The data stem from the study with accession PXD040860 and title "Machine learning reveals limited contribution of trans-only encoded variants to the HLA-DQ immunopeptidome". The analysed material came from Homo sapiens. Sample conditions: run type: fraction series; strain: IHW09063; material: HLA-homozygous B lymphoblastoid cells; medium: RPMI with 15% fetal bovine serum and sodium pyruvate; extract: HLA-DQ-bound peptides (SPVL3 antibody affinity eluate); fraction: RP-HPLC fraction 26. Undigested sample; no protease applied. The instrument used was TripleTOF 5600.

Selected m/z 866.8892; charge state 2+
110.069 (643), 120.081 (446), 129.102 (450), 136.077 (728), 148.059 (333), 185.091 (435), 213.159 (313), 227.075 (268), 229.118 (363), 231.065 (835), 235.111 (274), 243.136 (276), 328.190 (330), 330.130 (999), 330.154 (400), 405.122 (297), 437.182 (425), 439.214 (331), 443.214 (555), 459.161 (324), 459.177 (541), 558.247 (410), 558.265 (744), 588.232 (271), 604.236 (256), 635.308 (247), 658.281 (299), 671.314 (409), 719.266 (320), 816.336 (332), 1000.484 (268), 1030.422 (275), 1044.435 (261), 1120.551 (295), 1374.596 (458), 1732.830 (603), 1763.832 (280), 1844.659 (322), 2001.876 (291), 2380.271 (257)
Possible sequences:
- DDVIDIEDDLDDVIE (confidence 99%)
PTMs: none | Share of listed intensity explained: 27% | Bond coverage: 7 of 14 | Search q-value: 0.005 | Protein: Calnexin (CANX, P27824) | Protein positions: 26-40 | Organism: Homo sapiens | Residues the ladder does not order: E7-D9, L10-I14
Annotated peaks:
330.130: b3
231.065: b2
443.214: b4
558.247: b5
671.314: b6
148.059: y1
243.136: y2-H2O
1030.422: b9
1044.435: y9-H2O